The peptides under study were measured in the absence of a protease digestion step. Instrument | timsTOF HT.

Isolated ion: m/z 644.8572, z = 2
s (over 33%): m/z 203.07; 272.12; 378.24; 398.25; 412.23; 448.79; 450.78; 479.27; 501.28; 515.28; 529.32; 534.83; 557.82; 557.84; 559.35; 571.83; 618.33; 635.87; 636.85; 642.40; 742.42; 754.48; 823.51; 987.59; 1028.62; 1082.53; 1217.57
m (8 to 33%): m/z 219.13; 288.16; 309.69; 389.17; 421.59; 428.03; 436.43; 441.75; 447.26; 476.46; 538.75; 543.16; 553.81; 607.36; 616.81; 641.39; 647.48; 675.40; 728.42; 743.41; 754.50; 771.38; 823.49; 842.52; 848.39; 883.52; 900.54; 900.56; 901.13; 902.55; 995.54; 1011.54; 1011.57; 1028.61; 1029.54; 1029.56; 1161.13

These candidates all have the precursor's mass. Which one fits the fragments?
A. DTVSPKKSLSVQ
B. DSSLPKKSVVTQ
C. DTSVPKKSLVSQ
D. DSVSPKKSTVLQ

Candidate D, DSVSPKKSTVLQ. Matches among the b and y ions: 1 for A, 2 for B, 1 for C and 10 for D.

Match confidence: very high, 99%
Explained peaks: 675.40 y6, 900.56 y8, 450.78 y8^2+, 987.59 y9, 203.07 b2, 389.17 b4, 742.42 b7, 1029.56 b10, 515.28 b10^2+, 571.83 b11^2+, 883.52 y8-NH3, 534.83 y10-H2O^2+, 1011.54 b10-H2O, 288.16 internal STV